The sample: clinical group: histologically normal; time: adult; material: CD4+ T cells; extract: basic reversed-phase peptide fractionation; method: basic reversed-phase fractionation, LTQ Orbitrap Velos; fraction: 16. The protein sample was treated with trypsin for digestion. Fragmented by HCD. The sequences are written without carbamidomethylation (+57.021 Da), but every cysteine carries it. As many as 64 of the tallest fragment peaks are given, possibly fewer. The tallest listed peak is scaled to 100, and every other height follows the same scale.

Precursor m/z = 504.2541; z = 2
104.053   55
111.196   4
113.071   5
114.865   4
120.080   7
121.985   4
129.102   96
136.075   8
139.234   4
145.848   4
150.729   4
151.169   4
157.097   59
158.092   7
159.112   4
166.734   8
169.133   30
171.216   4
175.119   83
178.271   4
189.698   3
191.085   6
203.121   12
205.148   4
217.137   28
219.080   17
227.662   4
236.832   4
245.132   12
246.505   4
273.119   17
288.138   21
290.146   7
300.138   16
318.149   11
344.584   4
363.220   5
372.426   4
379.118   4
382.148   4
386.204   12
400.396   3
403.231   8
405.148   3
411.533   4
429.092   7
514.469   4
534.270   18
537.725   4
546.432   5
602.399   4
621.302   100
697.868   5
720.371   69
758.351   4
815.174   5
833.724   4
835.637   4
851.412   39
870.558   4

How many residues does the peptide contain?
Number of residues: 8.

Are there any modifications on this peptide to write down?
Yes. Reportable: carbamylation on the N-terminus.

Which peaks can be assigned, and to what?
175.119  y1 +R
290.146  y2 +D
403.231  y3 +L
534.270  y4 +M
621.302  y5 +S
720.371  y6 +V
851.412  y7 +M
157.097  b1 +(+43.01)-L
288.138  b2 +M
158.092  y1-NH3
273.119  y2-NH3
386.204  y3-NH3
129.102  a1
191.085  internal SM-CO
217.137  internal ML-CO
219.080  internal SM
245.132  internal ML
300.138  internal MVS-H2O
318.149  internal MVS
104.053  imm M

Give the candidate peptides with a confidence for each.
(+43.01)-LMVSMLDR
Probability: 99%

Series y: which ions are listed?
y1, y2, y3, y4, y5, y6 and y7.

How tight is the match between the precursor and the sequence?
Against the calculated m/z of 504.2543, the error is -0.3 ppm.

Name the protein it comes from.
Sorcin (SRI, P30626), residues 77 to 84.

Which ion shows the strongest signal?
Peak at m/z 621.302, assigned y5: the last 5 residues (SMLDR), charge 1+.